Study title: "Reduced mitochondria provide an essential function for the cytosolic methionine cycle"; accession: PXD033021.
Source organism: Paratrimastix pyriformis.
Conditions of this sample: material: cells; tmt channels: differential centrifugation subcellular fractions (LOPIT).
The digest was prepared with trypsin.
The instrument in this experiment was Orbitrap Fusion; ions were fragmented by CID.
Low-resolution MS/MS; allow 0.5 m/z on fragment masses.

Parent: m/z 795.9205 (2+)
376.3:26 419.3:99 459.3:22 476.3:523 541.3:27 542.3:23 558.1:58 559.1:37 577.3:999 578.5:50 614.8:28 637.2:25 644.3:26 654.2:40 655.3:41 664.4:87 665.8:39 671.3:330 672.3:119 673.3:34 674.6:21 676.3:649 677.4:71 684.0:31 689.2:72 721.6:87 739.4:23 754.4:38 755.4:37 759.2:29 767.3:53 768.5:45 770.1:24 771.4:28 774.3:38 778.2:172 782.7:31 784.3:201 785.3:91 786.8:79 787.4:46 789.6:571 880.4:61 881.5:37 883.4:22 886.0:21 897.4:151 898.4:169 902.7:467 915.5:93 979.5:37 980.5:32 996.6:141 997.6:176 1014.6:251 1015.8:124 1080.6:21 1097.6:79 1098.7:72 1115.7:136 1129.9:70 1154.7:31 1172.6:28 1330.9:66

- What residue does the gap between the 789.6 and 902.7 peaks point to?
  A residue mass of 113.1, that of leucine or isoleucine (L/I), matches the observed gap of 113.1.

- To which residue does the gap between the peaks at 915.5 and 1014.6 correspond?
  The spacing comes out at 99.1. That corresponds to valine (V), residue mass 99.1.

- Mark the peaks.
  419.3: y_3
476.3: y_4
577.3: y_5
676.3: y_6
789.6: y_7
902.7: y_8
1129.9: y_10
1330.9: y_12
689.2: b_6
915.5: b_8
1014.6: b_9
1115.7: b_10
1172.6: b_11
459.3: y_4-NH3
771.4: y_7-H2O
558.1: b_5-H2O
671.3: b_6-H2O
784.3: b_7-H2O
897.4: b_8-H2O
898.4: b_8-NH3
996.6: b_9-H2O
1097.6: b_10-H2O
1154.7: b_11-H2O
997.6: b_9-NH3 or y_9-H2O
578.5: y_5 isotope
677.4: y_6 isotope
785.3: b_7-H2O isotope

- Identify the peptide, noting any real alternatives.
  EMSNNLLLVTGPFR - secure, 99%

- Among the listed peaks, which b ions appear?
  b6, b8, b9, b10 and b11.

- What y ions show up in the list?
  y3, y4, y5, y6, y7, y8, y10 and y12.